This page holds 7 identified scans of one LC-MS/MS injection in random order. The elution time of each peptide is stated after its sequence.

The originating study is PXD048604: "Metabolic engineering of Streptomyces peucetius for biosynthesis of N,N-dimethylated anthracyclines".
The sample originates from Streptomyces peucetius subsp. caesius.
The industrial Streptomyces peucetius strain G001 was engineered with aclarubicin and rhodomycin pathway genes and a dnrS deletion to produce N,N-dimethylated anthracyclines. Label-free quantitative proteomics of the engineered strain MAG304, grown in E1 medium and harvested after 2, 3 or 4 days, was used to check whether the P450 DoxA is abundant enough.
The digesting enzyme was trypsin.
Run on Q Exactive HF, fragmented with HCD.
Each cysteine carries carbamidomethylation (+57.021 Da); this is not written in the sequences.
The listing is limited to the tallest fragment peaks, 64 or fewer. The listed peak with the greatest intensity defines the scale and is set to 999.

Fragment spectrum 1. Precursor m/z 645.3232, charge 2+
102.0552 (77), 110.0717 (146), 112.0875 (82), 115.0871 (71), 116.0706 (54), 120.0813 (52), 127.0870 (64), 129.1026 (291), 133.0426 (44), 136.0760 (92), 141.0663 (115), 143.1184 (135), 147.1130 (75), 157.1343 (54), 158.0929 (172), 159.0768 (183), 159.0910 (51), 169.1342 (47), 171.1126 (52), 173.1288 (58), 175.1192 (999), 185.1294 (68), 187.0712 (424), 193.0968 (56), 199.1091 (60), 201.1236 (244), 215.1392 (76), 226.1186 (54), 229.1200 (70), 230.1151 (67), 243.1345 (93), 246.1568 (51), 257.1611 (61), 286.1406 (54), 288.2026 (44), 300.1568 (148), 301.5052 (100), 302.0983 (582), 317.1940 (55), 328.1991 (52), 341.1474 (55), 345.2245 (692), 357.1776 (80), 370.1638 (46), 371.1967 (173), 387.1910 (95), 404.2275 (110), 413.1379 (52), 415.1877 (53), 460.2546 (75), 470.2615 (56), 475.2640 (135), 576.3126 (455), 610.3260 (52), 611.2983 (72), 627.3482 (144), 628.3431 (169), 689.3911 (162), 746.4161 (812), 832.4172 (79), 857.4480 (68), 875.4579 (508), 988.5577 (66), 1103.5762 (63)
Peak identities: imm. E 102.0552, imm. R-NH3 112.0875, GL-CO internal 143.1184, y1-NH3 158.0929, a2 159.0768, GL internal 171.1126, y1 175.1192, b2 187.0712, DL-CO internal 201.1236, LT internal 215.1392, DL internal 229.1200, ASA internal 230.1151, LE internal 243.1345, y2 246.1568, LEG internal 300.1568, b3 302.0983, y3 317.1940, a4 387.1910, y4 404.2275, b4 415.1877, y5 475.2640, y6 576.3126, y7 689.3911, y8 746.4161, y9-H2O 857.4480, y9 875.4579, y10 988.5577, y11 1103.5762
Best hit: GEDLEGLTASAAR (prob. 99%)
Eluted at 36.4 min

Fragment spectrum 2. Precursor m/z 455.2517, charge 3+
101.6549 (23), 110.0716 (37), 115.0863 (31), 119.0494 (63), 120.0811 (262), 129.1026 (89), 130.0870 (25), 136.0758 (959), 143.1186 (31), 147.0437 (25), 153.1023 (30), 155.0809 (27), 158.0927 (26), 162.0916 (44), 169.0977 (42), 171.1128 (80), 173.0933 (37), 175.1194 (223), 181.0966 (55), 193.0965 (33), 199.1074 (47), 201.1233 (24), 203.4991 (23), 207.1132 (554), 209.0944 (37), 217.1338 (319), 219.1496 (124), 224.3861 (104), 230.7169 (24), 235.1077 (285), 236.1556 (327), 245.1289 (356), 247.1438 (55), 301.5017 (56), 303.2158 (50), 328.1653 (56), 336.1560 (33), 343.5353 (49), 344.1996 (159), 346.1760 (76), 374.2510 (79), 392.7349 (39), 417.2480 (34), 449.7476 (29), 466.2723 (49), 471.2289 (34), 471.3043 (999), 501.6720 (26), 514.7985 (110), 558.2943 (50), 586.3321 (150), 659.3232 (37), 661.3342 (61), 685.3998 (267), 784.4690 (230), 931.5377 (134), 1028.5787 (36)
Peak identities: imm. F 120.0811, imm. Y 136.0758, AT-H2O internal 155.0809, y1-NH3 158.0927, PA internal 169.0977, TP-CO internal 171.1128, AT internal 173.0933, y1 175.1194, TP-H2O internal 181.0966, TP internal 199.1074, a2 207.1132, PF-CO internal 217.1338, FV-CO internal 219.1496, b2 235.1077, y4++ 236.1556, PF internal 245.1289, FV internal 247.1438, y2 303.2158, TPF-H2O internal 328.1653, b3 336.1560, y9+++ 343.5353, PFV internal 344.1996, TPF internal 346.1760, y3 374.2510, y7++ 392.7349, y8++ 466.2723, y4 471.3043, y9++ 514.7985, PFVVD internal 558.2943, y5 586.3321, b6-H2O 661.3342, y6 685.3998, y7 784.4690, y8 931.5377
Best hit: YATPFVVDPAKR (prob. 99%)
Eluted at 39.5 min

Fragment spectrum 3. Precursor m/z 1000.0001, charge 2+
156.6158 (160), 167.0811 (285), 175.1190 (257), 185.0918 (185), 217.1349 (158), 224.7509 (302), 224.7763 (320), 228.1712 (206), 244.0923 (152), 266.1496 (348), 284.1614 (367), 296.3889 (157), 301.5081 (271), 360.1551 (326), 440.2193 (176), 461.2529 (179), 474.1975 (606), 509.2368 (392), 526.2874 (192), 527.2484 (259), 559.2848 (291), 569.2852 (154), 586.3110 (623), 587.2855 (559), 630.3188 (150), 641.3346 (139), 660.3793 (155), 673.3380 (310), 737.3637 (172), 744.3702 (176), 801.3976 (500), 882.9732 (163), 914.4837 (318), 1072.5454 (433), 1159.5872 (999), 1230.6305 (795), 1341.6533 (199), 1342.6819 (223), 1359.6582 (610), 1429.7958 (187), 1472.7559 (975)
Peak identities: PS-H2O internal 167.0811, y1 175.1190, PS internal 185.0918, b3 244.0923, PSV-H2O internal 266.1496, PSV internal 284.1614, b6-H2O 509.2368, PSVLE internal 526.2874, b6 527.2484, y4-NH3 569.2852, y4 586.3110, y5 673.3380, y6 744.3702, y7 801.3976, y8 914.4837, y10 1072.5454, y11 1159.5872, y12 1230.6305, y13-H2O 1341.6533, y13 1359.6582, y14 1472.7559
Best hit: GADPSVLEASASLGASPWQR (prob. 99%)
Eluted at 53.2 min

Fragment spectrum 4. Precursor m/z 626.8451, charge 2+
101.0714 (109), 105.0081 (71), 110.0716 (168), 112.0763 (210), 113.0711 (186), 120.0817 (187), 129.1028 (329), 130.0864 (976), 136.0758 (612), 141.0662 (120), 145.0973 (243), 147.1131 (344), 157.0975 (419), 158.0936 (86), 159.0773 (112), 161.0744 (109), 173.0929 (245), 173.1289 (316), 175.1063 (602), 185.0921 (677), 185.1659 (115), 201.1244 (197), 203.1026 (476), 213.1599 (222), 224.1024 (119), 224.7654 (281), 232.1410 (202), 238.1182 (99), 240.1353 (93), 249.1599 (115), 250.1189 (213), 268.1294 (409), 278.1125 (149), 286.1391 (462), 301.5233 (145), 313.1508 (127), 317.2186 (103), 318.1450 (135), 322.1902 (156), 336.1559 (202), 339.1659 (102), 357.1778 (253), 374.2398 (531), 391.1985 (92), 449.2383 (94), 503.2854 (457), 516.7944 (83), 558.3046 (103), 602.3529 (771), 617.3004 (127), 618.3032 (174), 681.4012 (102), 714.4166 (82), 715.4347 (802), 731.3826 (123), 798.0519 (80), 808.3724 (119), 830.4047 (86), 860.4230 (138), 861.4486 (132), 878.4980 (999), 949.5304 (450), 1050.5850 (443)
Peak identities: y1-H2O 129.1028, y1-NH3 130.0864, imm. Y 136.0758, TA-CO internal 145.0973, y1 147.1131, TA internal 173.0929, a2 175.1063, b2-H2O 185.0921, LV-CO internal 185.1659, b2 203.1026, LV internal 213.1599, b3-H2O 286.1391, y3 317.2186, TAY-H2O internal 318.1450, TAY internal 336.1559, b4-H2O 357.1778, y4 374.2398, TAYL internal 449.2383, y5 503.2854, y10-H2O++ 516.7944, y6 602.3529, y7 715.4347, y8 878.4980, y9 949.5304, y10 1050.5850
Best hit: TTTAYLVEGGLK (prob. 99%)
Eluted at 40.3 min

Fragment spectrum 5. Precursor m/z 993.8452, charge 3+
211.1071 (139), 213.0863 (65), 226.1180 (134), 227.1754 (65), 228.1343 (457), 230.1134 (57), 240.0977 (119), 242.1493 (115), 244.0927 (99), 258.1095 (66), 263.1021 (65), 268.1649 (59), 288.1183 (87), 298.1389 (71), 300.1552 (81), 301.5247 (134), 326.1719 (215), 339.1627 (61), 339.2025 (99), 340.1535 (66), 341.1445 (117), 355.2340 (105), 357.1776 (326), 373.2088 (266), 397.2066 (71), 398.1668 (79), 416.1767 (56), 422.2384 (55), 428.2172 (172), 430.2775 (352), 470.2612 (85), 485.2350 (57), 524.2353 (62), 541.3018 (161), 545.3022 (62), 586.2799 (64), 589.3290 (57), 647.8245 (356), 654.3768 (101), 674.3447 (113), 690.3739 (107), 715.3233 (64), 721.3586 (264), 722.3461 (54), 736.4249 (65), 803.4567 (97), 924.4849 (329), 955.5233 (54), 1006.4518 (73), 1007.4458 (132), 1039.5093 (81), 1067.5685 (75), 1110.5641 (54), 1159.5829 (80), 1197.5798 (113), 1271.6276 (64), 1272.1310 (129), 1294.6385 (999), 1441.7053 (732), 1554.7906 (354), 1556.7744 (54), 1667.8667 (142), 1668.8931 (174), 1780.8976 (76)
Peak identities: b2-NH3 211.1071, LL internal 227.1754, b2 228.1343, QT internal 230.1134, EQ-H2O internal 240.0977, GAL internal 242.1493, ADG internal 244.0927, EQ internal 258.1095, TGE internal 288.1183, GEI internal 300.1552, b3-H2O 339.1627, b3-NH3 340.1535, GALL internal 355.2340, b3 357.1776, EQTG internal 416.1767, y4 430.2775, b4 485.2350, y5 545.3022, b5 586.2799, y12++ 647.8245, y6 674.3447, y13++ 721.3586, y8 924.4849, y9 1039.5093, y10 1110.5641, y11 1197.5798, y12 1294.6385, y13 1441.7053, y14 1554.7906, y15 1667.8667
Best hit: NLEQTGEIADGALLIFPSADHIEDAALR (prob. 99%)
Eluted at 65.1 min

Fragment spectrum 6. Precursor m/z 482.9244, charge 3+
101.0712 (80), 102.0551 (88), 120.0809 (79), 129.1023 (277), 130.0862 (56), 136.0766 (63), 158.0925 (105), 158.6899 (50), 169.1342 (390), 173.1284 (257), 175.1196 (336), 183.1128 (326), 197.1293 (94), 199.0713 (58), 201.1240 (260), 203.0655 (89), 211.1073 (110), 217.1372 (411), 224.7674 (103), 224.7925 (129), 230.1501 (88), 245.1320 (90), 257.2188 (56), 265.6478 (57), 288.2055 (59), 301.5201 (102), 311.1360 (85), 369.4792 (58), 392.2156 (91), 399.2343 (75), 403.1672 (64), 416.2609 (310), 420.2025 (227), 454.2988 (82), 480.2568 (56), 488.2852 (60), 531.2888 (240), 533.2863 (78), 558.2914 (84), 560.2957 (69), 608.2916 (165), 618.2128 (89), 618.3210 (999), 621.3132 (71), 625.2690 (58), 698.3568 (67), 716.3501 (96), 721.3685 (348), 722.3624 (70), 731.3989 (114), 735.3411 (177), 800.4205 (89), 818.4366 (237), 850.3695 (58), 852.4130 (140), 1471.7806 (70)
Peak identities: imm. Q 101.0712, imm. E 102.0551, y1-NH3 158.0925, y1 175.1196, b2 230.1501, y2 288.2055, y3-NH3 399.2343, y3 416.2609, y4 531.2888, b5 558.2914, y5 618.3210, b7-H2O 698.3568, b7 716.3501, y6 731.3989, y7-H2O 800.4205, y7 818.4366
Best hit: TKEQAASLSDQLR (prob. 99%)
Eluted at 26.9 min

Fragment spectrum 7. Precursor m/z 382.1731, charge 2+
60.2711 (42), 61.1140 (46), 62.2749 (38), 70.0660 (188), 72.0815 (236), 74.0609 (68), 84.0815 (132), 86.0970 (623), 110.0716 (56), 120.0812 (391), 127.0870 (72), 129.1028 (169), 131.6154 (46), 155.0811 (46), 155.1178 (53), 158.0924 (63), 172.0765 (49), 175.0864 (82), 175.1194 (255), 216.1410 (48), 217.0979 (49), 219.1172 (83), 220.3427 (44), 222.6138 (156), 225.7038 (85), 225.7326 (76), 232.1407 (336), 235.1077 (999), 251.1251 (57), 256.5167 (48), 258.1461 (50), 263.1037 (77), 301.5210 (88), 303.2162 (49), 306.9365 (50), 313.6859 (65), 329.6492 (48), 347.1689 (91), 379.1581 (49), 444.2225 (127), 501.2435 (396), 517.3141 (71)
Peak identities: imm. P 70.0660, imm. F 120.0812, GP-CO internal 127.0870, GP internal 155.0811, y1-NH3 158.0924, y1 175.1194, y4++ 222.6138, y2 232.1407, a2 235.1077, y5++ 251.1251, b2 263.1037, y3 347.1689, y4 444.2225, y5 501.2435
Best hit: DFGPDGR (prob. 99%)
Eluted at 21.9 min